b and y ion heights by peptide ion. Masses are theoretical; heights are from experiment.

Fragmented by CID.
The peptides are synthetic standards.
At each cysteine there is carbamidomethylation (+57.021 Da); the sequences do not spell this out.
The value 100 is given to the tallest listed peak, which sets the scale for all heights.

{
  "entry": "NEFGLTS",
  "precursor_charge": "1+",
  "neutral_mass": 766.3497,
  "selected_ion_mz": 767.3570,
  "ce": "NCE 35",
  "peaks": [
  {"MZ": 244.093, "rel": 4, "assignment": "b2"},
  {"MZ": 377.203, "rel": 1, "assignment": "y4"},
  {"MZ": 391.161, "rel": 19, "assignment": "b3"},
  {"MZ": 448.183, "rel": 16, "assignment": "b4"},
  {"MZ": 524.271, "rel": 41, "assignment": "y5"},
  {"MZ": 561.267, "rel": 97, "assignment": "b5"},
  {"MZ": 653.314, "rel": 4, "assignment": "y6"},
  {"MZ": 662.314, "rel": 100, "assignment": "b6"}
]
}

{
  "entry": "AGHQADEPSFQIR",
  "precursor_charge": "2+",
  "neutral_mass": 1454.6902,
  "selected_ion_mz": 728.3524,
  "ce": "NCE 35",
  "peaks": [
  {"MZ": 266.125, "rel": 19, "assignment": "b3"},
  {"MZ": 288.203, "rel": 3, "assignment": "y2"},
  {"MZ": 394.183, "rel": 16, "assignment": "b4"},
  {"MZ": 416.262, "rel": 7, "assignment": "y3"},
  {"MZ": 447.191, "rel": 3, "assignment": "b9^2"},
  {"MZ": 465.220, "rel": 18, "assignment": "b5"},
  {"MZ": 563.330, "rel": 6, "assignment": "y4"},
  {"MZ": 580.247, "rel": 27, "assignment": "b6"},
  {"MZ": 595.794, "rel": 3, "assignment": "y10^2"},
  {"MZ": 641.297, "rel": 2, "assignment": "b12^2"},
  {"MZ": 650.362, "rel": 3, "assignment": "y5"},
  {"MZ": 664.323, "rel": 100, "assignment": "y11^2"},
  {"MZ": 692.834, "rel": 9, "assignment": "y12^2"},
  {"MZ": 709.290, "rel": 40, "assignment": "b7"},
  {"MZ": 747.415, "rel": 72, "assignment": "y6"},
  {"MZ": 806.343, "rel": 2, "assignment": "b8"},
  {"MZ": 876.457, "rel": 46, "assignment": "y7"},
  {"MZ": 893.375, "rel": 1, "assignment": "b9"},
  {"MZ": 991.484, "rel": 44, "assignment": "y8"},
  {"MZ": 1040.443, "rel": 5, "assignment": "b10"},
  {"MZ": 1062.521, "rel": 63, "assignment": "y9"},
  {"MZ": 1168.502, "rel": 4, "assignment": "b11"},
  {"MZ": 1190.580, "rel": 32, "assignment": "y10"},
  {"MZ": 1281.586, "rel": 7, "assignment": "b12"}
]
}

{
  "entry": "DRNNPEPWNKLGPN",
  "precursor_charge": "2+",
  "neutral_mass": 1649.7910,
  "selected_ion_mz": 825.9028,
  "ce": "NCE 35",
  "peaks": [
  {"MZ": 287.135, "rel": 6, "assignment": "y3"},
  {"MZ": 386.178, "rel": 2, "assignment": "b3"},
  {"MZ": 400.219, "rel": 5, "assignment": "y4"},
  {"MZ": 500.221, "rel": 19, "assignment": "b4"},
  {"MZ": 505.228, "rel": 1, "assignment": "b8^2"},
  {"MZ": 527.769, "rel": 1, "assignment": "y9^2"},
  {"MZ": 528.314, "rel": 7, "assignment": "y5"},
  {"MZ": 562.249, "rel": 2, "assignment": "b9^2"},
  {"MZ": 597.274, "rel": 6, "assignment": "b5"},
  {"MZ": 626.297, "rel": 7, "assignment": "b10^2"},
  {"MZ": 642.357, "rel": 7, "assignment": "y6"},
  {"MZ": 682.839, "rel": 62, "assignment": "b11^2"},
  {"MZ": 711.350, "rel": 34, "assignment": "b12^2"},
  {"MZ": 726.317, "rel": 100, "assignment": "b6"},
  {"MZ": 759.876, "rel": 29, "assignment": "b13^2"},
  {"MZ": 768.389, "rel": 85, "assignment": "y13^2"},
  {"MZ": 925.489, "rel": 40, "assignment": "y8"},
  {"MZ": 1009.449, "rel": 23, "assignment": "b8"},
  {"MZ": 1123.492, "rel": 32, "assignment": "b9"},
  {"MZ": 1151.584, "rel": 10, "assignment": "y10"},
  {"MZ": 1251.587, "rel": 32, "assignment": "b10"},
  {"MZ": 1265.627, "rel": 1, "assignment": "y11"},
  {"MZ": 1364.671, "rel": 17, "assignment": "b11"},
  {"MZ": 1379.670, "rel": 1, "assignment": "y12"},
  {"MZ": 1421.692, "rel": 9, "assignment": "b12"}
]
}

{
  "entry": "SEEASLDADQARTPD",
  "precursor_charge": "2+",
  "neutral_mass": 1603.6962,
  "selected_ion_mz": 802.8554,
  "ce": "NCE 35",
  "peaks": [
  {"MZ": 231.098, "rel": 15, "assignment": "y2"},
  {"MZ": 332.145, "rel": 24, "assignment": "y3"},
  {"MZ": 346.124, "rel": 4, "assignment": "b3"},
  {"MZ": 417.162, "rel": 5, "assignment": "b4"},
  {"MZ": 488.246, "rel": 48, "assignment": "y4"},
  {"MZ": 504.194, "rel": 5, "assignment": "b5"},
  {"MZ": 559.283, "rel": 34, "assignment": "y5"},
  {"MZ": 617.278, "rel": 9, "assignment": "b6"},
  {"MZ": 630.297, "rel": 3, "assignment": "y12^2"},
  {"MZ": 637.286, "rel": 4, "assignment": "b12^2"},
  {"MZ": 687.342, "rel": 38, "assignment": "y6"},
  {"MZ": 694.818, "rel": 12, "assignment": "y13^2"},
  {"MZ": 732.305, "rel": 12, "assignment": "b7"},
  {"MZ": 736.337, "rel": 9, "assignment": "b14^2"},
  {"MZ": 759.339, "rel": 4, "assignment": "y14^2"},
  {"MZ": 873.406, "rel": 20, "assignment": "y8"},
  {"MZ": 918.369, "rel": 12, "assignment": "b9"},
  {"MZ": 988.433, "rel": 45, "assignment": "y9"},
  {"MZ": 1046.427, "rel": 17, "assignment": "b10"},
  {"MZ": 1101.517, "rel": 16, "assignment": "y10"},
  {"MZ": 1117.464, "rel": 28, "assignment": "b11"},
  {"MZ": 1188.549, "rel": 19, "assignment": "y11"},
  {"MZ": 1259.586, "rel": 8, "assignment": "y12"},
  {"MZ": 1273.566, "rel": 59, "assignment": "b12"},
  {"MZ": 1374.613, "rel": 100, "assignment": "b13"}
]
}

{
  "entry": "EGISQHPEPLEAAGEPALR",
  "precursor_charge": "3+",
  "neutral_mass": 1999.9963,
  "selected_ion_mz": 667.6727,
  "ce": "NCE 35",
  "peaks": [
  {"MZ": 300.155, "rel": 1, "assignment": "b3"},
  {"MZ": 357.201, "rel": 2, "assignment": "y7^2"},
  {"MZ": 359.240, "rel": 1, "assignment": "y3"},
  {"MZ": 392.719, "rel": 4, "assignment": "y8^2"},
  {"MZ": 456.293, "rel": 52, "assignment": "y4"},
  {"MZ": 457.241, "rel": 16, "assignment": "y9^2"},
  {"MZ": 544.772, "rel": 4, "assignment": "b10^2"},
  {"MZ": 562.309, "rel": 9, "assignment": "y11^2"},
  {"MZ": 585.336, "rel": 16, "assignment": "y5"},
  {"MZ": 609.293, "rel": 11, "assignment": "b11^2"},
  {"MZ": 626.830, "rel": 4, "assignment": "y12^2"},
  {"MZ": 642.357, "rel": 100, "assignment": "y6"},
  {"MZ": 644.812, "rel": 30, "assignment": "b12^2"},
  {"MZ": 652.305, "rel": 3, "assignment": "b6"},
  {"MZ": 680.331, "rel": 23, "assignment": "b13^2"},
  {"MZ": 708.841, "rel": 12, "assignment": "b14^2"},
  {"MZ": 713.394, "rel": 31, "assignment": "y7"},
  {"MZ": 743.886, "rel": 2, "assignment": "y14^2"},
  {"MZ": 749.358, "rel": 2, "assignment": "b7"},
  {"MZ": 773.363, "rel": 29, "assignment": "b15^2"},
  {"MZ": 784.431, "rel": 22, "assignment": "y8"},
  {"MZ": 851.431, "rel": 11, "assignment": "y16^2"},
  {"MZ": 857.408, "rel": 1, "assignment": "b17^2"},
  {"MZ": 878.400, "rel": 6, "assignment": "b8"},
  {"MZ": 913.474, "rel": 8, "assignment": "y9"},
  {"MZ": 1088.537, "rel": 4, "assignment": "b10"},
  {"MZ": 1217.580, "rel": 3, "assignment": "b11"}
]
}

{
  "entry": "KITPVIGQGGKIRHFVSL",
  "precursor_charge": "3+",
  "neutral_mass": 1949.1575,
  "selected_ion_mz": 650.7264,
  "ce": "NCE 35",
  "peaks": [
  {"MZ": 219.134, "rel": 1, "assignment": "y2"},
  {"MZ": 242.186, "rel": 3, "assignment": "b2"},
  {"MZ": 318.202, "rel": 2, "assignment": "y3"},
  {"MZ": 326.723, "rel": 2, "assignment": "b6^2"},
  {"MZ": 343.234, "rel": 4, "assignment": "b3"},
  {"MZ": 500.309, "rel": 2, "assignment": "y8^2"},
  {"MZ": 528.819, "rel": 2, "assignment": "y9^2"},
  {"MZ": 539.355, "rel": 3, "assignment": "b5"},
  {"MZ": 540.332, "rel": 2, "assignment": "b11^2"},
  {"MZ": 557.330, "rel": 3, "assignment": "y10^2"},
  {"MZ": 596.874, "rel": 1, "assignment": "b12^2"},
  {"MZ": 602.330, "rel": 6, "assignment": "y5"},
  {"MZ": 621.359, "rel": 2, "assignment": "y11^2"},
  {"MZ": 706.412, "rel": 4, "assignment": "y13^2"},
  {"MZ": 743.454, "rel": 3, "assignment": "b14^2"},
  {"MZ": 755.946, "rel": 2, "assignment": "y14^2"},
  {"MZ": 758.431, "rel": 4, "assignment": "y6"},
  {"MZ": 804.473, "rel": 61, "assignment": "y15^2"},
  {"MZ": 816.988, "rel": 3, "assignment": "b15^2"},
  {"MZ": 837.519, "rel": 3, "assignment": "b8"},
  {"MZ": 854.996, "rel": 100, "assignment": "y16^2"},
  {"MZ": 866.523, "rel": 8, "assignment": "b16^2"},
  {"MZ": 871.515, "rel": 4, "assignment": "y7"},
  {"MZ": 910.039, "rel": 13, "assignment": "b17^2"},
  {"MZ": 911.539, "rel": 67, "assignment": "y17^2"},
  {"MZ": 951.562, "rel": 1, "assignment": "b10"},
  {"MZ": 1056.631, "rel": 1, "assignment": "y9"},
  {"MZ": 1113.653, "rel": 1, "assignment": "y10"}
]
}

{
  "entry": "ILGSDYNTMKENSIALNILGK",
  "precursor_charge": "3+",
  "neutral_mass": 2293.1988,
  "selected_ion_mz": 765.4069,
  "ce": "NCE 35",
  "peaks": [
  {"MZ": 227.175, "rel": 2, "assignment": "b2"},
  {"MZ": 486.256, "rel": 2, "assignment": "b5"},
  {"MZ": 544.345, "rel": 4, "assignment": "y5"},
  {"MZ": 649.319, "rel": 2, "assignment": "b6"},
  {"MZ": 650.385, "rel": 4, "assignment": "y12^2"},
  {"MZ": 657.429, "rel": 9, "assignment": "y6"},
  {"MZ": 683.819, "rel": 5, "assignment": "b12^2"},
  {"MZ": 715.905, "rel": 4, "assignment": "y13^2"},
  {"MZ": 727.335, "rel": 8, "assignment": "b13^2"},
  {"MZ": 728.466, "rel": 23, "assignment": "y7"},
  {"MZ": 783.877, "rel": 1, "assignment": "b14^2"},
  {"MZ": 819.396, "rel": 3, "assignment": "b15^2"},
  {"MZ": 823.451, "rel": 3, "assignment": "y15^2"},
  {"MZ": 841.551, "rel": 7, "assignment": "y8"},
  {"MZ": 875.938, "rel": 2, "assignment": "b16^2"},
  {"MZ": 904.982, "rel": 6, "assignment": "y16^2"},
  {"MZ": 928.583, "rel": 4, "assignment": "y9"},
  {"MZ": 962.496, "rel": 6, "assignment": "y17^2"},
  {"MZ": 989.501, "rel": 4, "assignment": "b18^2"},
  {"MZ": 995.450, "rel": 3, "assignment": "b9"},
  {"MZ": 1006.012, "rel": 5, "assignment": "y18^2"},
  {"MZ": 1034.523, "rel": 100, "assignment": "y19^2"},
  {"MZ": 1042.625, "rel": 2, "assignment": "y10"},
  {"MZ": 1046.043, "rel": 6, "assignment": "b19^2"},
  {"MZ": 1074.554, "rel": 1, "assignment": "b20^2"},
  {"MZ": 1091.065, "rel": 7, "assignment": "y20^2"}
]
}

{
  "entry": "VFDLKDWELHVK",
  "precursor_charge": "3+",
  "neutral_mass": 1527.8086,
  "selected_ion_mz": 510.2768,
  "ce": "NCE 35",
  "peaks": [
  {"MZ": 246.181, "rel": 1, "assignment": "y2"},
  {"MZ": 247.144, "rel": 7, "assignment": "b2"},
  {"MZ": 248.666, "rel": 1, "assignment": "y4^2"},
  {"MZ": 362.171, "rel": 2, "assignment": "b3"},
  {"MZ": 383.240, "rel": 1, "assignment": "y3"},
  {"MZ": 406.227, "rel": 4, "assignment": "y6^2"},
  {"MZ": 463.740, "rel": 1, "assignment": "y7^2"},
  {"MZ": 475.255, "rel": 2, "assignment": "b4"},
  {"MZ": 496.324, "rel": 4, "assignment": "y4"},
  {"MZ": 527.788, "rel": 4, "assignment": "y8^2"},
  {"MZ": 584.330, "rel": 7, "assignment": "y9^2"},
  {"MZ": 625.367, "rel": 1, "assignment": "y5"},
  {"MZ": 641.843, "rel": 100, "assignment": "y10^2"},
  {"MZ": 691.859, "rel": 2, "assignment": "b11^2"},
  {"MZ": 715.377, "rel": 45, "assignment": "y11^2"},
  {"MZ": 718.377, "rel": 3, "assignment": "b6"},
  {"MZ": 926.473, "rel": 1, "assignment": "y7"}
]
}

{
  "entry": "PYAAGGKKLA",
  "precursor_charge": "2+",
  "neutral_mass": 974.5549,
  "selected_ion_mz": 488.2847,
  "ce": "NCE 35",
  "peaks": [
  {"MZ": 203.139, "rel": 5, "assignment": "y2"},
  {"MZ": 261.123, "rel": 23, "assignment": "b2"},
  {"MZ": 287.190, "rel": 2, "assignment": "y6^2"},
  {"MZ": 322.708, "rel": 2, "assignment": "y7^2"},
  {"MZ": 331.234, "rel": 7, "assignment": "y3"},
  {"MZ": 332.160, "rel": 27, "assignment": "b3"},
  {"MZ": 358.227, "rel": 14, "assignment": "y8^2"},
  {"MZ": 387.219, "rel": 11, "assignment": "b8^2"},
  {"MZ": 403.198, "rel": 19, "assignment": "b4"},
  {"MZ": 439.758, "rel": 32, "assignment": "y9^2"},
  {"MZ": 443.761, "rel": 100, "assignment": "b9^2"},
  {"MZ": 460.219, "rel": 1, "assignment": "b5"},
  {"MZ": 516.350, "rel": 6, "assignment": "y5"},
  {"MZ": 517.241, "rel": 4, "assignment": "b6"},
  {"MZ": 573.372, "rel": 26, "assignment": "y6"},
  {"MZ": 644.409, "rel": 24, "assignment": "y7"},
  {"MZ": 645.336, "rel": 12, "assignment": "b7"},
  {"MZ": 715.446, "rel": 70, "assignment": "y8"},
  {"MZ": 773.430, "rel": 10, "assignment": "b8"},
  {"MZ": 878.509, "rel": 3, "assignment": "y9"}
]
}

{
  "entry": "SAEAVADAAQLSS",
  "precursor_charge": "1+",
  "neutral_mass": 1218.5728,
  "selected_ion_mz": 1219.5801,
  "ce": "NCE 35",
  "peaks": [
  {"MZ": 529.262, "rel": 2, "assignment": "b6"},
  {"MZ": 644.289, "rel": 3, "assignment": "b7"},
  {"MZ": 691.326, "rel": 1, "assignment": "y7"},
  {"MZ": 715.326, "rel": 10, "assignment": "b8"},
  {"MZ": 762.363, "rel": 3, "assignment": "y8"},
  {"MZ": 786.363, "rel": 22, "assignment": "b9"},
  {"MZ": 914.421, "rel": 15, "assignment": "b10"},
  {"MZ": 932.468, "rel": 2, "assignment": "y10"},
  {"MZ": 1027.505, "rel": 100, "assignment": "b11"},
  {"MZ": 1061.511, "rel": 1, "assignment": "y11"},
  {"MZ": 1114.537, "rel": 53, "assignment": "b12"},
  {"MZ": 1132.548, "rel": 1, "assignment": "y12"}
]
}

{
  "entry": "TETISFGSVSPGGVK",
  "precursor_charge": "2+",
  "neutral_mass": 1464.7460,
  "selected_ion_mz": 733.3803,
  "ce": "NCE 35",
  "peaks": [
  {"MZ": 231.098, "rel": 4, "assignment": "b2"},
  {"MZ": 246.181, "rel": 1, "assignment": "y2"},
  {"MZ": 303.203, "rel": 2, "assignment": "y3"},
  {"MZ": 332.145, "rel": 7, "assignment": "b3"},
  {"MZ": 360.224, "rel": 2, "assignment": "y4"},
  {"MZ": 445.229, "rel": 6, "assignment": "b4"},
  {"MZ": 457.277, "rel": 78, "assignment": "y5"},
  {"MZ": 511.269, "rel": 2, "assignment": "y11^2"},
  {"MZ": 532.261, "rel": 13, "assignment": "b5"},
  {"MZ": 544.309, "rel": 100, "assignment": "y6"},
  {"MZ": 567.811, "rel": 2, "assignment": "y12^2"},
  {"MZ": 618.335, "rel": 22, "assignment": "y13^2"},
  {"MZ": 643.377, "rel": 48, "assignment": "y7"},
  {"MZ": 679.330, "rel": 13, "assignment": "b6"},
  {"MZ": 682.856, "rel": 2, "assignment": "y14^2"},
  {"MZ": 787.431, "rel": 99, "assignment": "y9"},
  {"MZ": 823.383, "rel": 6, "assignment": "b8"},
  {"MZ": 922.452, "rel": 17, "assignment": "b9"},
  {"MZ": 934.499, "rel": 49, "assignment": "y10"},
  {"MZ": 1009.484, "rel": 27, "assignment": "b10"},
  {"MZ": 1021.531, "rel": 77, "assignment": "y11"},
  {"MZ": 1134.615, "rel": 12, "assignment": "y12"},
  {"MZ": 1163.558, "rel": 2, "assignment": "b12"},
  {"MZ": 1220.579, "rel": 2, "assignment": "b13"},
  {"MZ": 1235.663, "rel": 13, "assignment": "y13"},
  {"MZ": 1319.648, "rel": 8, "assignment": "b14"}
]
}